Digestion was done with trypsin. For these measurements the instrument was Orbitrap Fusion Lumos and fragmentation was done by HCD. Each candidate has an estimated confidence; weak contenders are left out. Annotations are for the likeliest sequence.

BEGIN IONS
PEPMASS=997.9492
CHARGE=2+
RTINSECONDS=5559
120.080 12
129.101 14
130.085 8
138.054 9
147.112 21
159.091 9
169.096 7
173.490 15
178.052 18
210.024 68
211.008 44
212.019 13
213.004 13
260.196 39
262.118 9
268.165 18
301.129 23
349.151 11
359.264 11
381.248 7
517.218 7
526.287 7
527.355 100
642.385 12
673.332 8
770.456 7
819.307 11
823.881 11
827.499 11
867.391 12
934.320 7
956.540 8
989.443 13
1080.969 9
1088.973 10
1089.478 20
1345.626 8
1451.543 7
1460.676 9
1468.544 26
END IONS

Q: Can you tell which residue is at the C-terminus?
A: Residue: lysine (K).

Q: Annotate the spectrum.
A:
* 120.08 = F immonium
* 129.10 = y1-H2O+
* 130.09 = y1-NH3+
* 147.11 = y1+
* 159.09 = W immonium
* 169.10 = internal PA
* 260.20 = y2+
* 262.12 = b3+
* 268.17 = internal PAV
* 349.15 = b4+
* 359.26 = y3+
* 381.25 = internal PAVI
* 517.22 = b5-H2O+
* 527.36 = y5+
* 642.39 = y6+
* 673.33 = y12++
* 823.88 = y14++
* 827.50 = y8+
* 867.39 = y15++
* 956.54 = y9+
* 989.44 = p-NH3++
* 1345.63 = y12+
* 1451.54 = b13-NH3+
* 1460.68 = y13+
* 1468.54 = b13+

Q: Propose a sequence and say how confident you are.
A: GGFSWDNC[Carbamidomethyl]DEGKDPAVIK
Chance of being right: 99%

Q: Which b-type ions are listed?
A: b3, b4 and b13.

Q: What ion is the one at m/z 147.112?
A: At m/z 147.112: y1+, corresponding to the last residue (K), charge 1+.

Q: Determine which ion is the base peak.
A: Ion y5+ is the peak at m/z 527.355: the last 5 residues (PAVIK), charge 1+.